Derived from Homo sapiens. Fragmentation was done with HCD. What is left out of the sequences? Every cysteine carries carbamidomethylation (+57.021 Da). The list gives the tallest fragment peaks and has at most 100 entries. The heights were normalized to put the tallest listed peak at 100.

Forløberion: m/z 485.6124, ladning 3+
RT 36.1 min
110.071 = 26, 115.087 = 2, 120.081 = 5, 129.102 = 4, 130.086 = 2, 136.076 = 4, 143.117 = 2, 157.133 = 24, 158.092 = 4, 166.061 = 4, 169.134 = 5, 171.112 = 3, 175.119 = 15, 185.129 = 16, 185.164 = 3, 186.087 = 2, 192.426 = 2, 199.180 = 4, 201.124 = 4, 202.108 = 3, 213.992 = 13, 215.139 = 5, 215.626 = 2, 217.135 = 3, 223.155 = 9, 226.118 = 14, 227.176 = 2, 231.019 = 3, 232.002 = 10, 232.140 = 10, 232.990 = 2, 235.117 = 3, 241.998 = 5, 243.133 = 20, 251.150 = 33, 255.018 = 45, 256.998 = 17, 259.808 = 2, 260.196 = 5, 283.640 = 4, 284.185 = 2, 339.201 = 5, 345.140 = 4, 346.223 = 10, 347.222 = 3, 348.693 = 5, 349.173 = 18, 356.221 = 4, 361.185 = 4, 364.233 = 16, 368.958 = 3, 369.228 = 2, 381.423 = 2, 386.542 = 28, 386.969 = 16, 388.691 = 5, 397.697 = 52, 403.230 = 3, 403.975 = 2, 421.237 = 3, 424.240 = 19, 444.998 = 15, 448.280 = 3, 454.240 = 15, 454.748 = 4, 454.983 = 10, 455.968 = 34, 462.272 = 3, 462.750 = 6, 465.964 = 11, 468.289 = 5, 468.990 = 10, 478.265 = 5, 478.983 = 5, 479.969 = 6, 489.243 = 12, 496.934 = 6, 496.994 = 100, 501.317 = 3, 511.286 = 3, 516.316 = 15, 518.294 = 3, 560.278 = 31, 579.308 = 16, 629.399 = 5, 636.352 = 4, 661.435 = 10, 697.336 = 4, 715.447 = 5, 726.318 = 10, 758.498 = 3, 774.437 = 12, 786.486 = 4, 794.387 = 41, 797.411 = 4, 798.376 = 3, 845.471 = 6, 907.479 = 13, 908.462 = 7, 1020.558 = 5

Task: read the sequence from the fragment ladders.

Precursor at m/z 485.6124 and 3+, hence neutral mass 1453.815 Da.

Stepping through the y ions from the C-terminus, beginning from water plus a proton (19.018):
y1 175.119: +156.101 = R
y2 232.140: +57.021 = G
y3 361.185: +129.045 = E
y4 489.243: +128.058 = Q
y5 560.278: +71.035 = A
y6 697.336: +137.058 = H
y7 794.387: +97.051 = P
y8 907.479: +113.092 = L/I
y9 1020.558: +113.079 = L/I
Subtract the last y ion from the whole peptide (MH+): 434.26 = a gap, not read here

b ions: N-terminus first, starting mass one proton (1.007):
b2 185.129: +184.122 = a gap (could be A + L/I, in either order)
b ion 661.435: +476.306 = a gap, not read here
b ion 758.498: +97.063 = P

Joining the ladders at b 185.129 and y 1020.558: 250.14 = a gap (could be H + L/I, in either order)

Putting the steps together: [gap 184.122][gap 250.14]LLPHAQEGR. This is not a full sequence. Read L as L or I.

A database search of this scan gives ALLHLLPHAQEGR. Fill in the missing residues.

184.122 = AL (calculated 184.121)
250.14 = LH (calculated 250.143)
Calculated mass 1453.815 Da; observed 1453.815 Da.

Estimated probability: 99%
Fragment matches:
- imm. H, 110.071
- a2, 157.133
- y1-NH3, 158.092
- y1, 175.119
- b2, 185.129
- y2, 232.140
- y6^2, 349.173
- y3, 361.185
- internal LLH, 364.233
- y10^3, 386.542
- y7-H2O^2, 388.691
- y7^2, 397.697
- y11^3, 424.240
- b8^2, 448.280
- y8^2, 454.240
- y4, 489.243
- y5, 560.278
- y10^2, 579.308
- b6, 661.435
- y6, 697.336
- b7, 758.498
- y7, 794.387
- y8, 907.479
- y9, 1020.558